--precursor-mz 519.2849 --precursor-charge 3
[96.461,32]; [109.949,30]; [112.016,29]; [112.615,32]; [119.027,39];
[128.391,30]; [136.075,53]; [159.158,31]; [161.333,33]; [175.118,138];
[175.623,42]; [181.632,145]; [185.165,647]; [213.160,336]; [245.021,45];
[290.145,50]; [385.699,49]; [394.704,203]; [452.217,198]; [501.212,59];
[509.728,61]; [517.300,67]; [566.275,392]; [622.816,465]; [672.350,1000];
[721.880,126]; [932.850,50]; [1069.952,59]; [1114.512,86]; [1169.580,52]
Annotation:
y1+: 175.118
a2+: 185.165
b2+: 213.160
y2+: 290.145
y6-H2O++: 385.699
y6++: 394.704
y7++: 452.217
y8-NH3++: 501.212
y8++: 509.728
y9++: 566.275
y10++: 622.816
y11++: 672.350
y12++: 721.880
y9-NH3+: 1114.512
Suggested sequence: LVVILDDVNREDR (firm, 99%)
PTMs: none | Chemical formula: C66H114N20O23 | Error: -2.4 ppm | Matched intensity: 83% | Bond coverage: 9 of 12 | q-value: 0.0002 | Peptide ends: one end was not made by the enzyme | Residues the ladder does not order: V8-E11

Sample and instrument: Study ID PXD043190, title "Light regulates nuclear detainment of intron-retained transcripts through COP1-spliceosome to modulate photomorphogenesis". organism=Arabidopsis thaliana. Sample details: genotype: DCS2 overexpression (YFP tag); treatment: immunoprecipitation bait DCS2 (YFP tag). Proteins were proteolysed with trypsin. Setup: Orbitrap Fusion, HCD.